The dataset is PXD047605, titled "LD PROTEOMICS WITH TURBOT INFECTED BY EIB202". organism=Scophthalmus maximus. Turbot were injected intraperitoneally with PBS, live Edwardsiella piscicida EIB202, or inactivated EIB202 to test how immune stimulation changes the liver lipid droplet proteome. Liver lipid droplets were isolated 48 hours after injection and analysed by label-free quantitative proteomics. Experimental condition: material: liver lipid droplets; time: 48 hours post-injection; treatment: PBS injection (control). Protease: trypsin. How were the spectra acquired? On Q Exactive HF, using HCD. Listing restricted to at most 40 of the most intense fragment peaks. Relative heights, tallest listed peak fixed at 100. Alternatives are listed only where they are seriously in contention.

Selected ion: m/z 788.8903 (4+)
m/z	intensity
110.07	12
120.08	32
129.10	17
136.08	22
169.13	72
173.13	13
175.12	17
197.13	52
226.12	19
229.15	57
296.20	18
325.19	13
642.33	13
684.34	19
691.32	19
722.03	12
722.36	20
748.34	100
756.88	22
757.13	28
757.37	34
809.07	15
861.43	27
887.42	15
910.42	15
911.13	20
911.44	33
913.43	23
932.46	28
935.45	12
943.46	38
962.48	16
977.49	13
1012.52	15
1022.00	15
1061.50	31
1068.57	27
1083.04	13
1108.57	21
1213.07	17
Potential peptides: {"GAPVVASFPHFYLAEDKYVEAIGGM[Oxidation]SPQR": "90%"}
Modified residues: oxidation on M25
Elemental formula: C144H214N36O42S
Calculated mass: 3151.5437 Da
Mass error: -3.7 ppm
Share of listed intensity explained: 46%
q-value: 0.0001
Precursor neutral mass: 3151.532 Da
Residues the ladder does not order: G1-A2, V5-F11, Y12-V19, G24-Q28
Labelled peaks:
110.07	12	immonium H
120.08	32	immonium F
129.10	17	?
136.08	22	immonium Y
169.13	72	?
173.13	13	?
175.12	17	y1
197.13	52	?
226.12	19	b3
229.15	57	?
296.20	18	int PVV
325.19	13	b4
642.33	13	?
684.34	19	y7-CH4SO
691.32	19	y6
722.03	12	?
722.36	20	?
748.34	100	y7
756.88	22	y27^4
757.13	28	y27^4 13C
757.37	34	?
809.07	15	?
861.43	27	y8
887.42	15	?
910.42	15	?
911.13	20	?
911.44	33	?
913.43	23	?
932.46	28	y9
935.45	12	?
943.46	38	y25^3
962.48	16	?
977.49	13	?
1012.52	15	?
1022.00	15	y18^2
1061.50	31	y10
1068.57	27	?
1083.04	13	?
1108.57	21	?
1213.07	17	?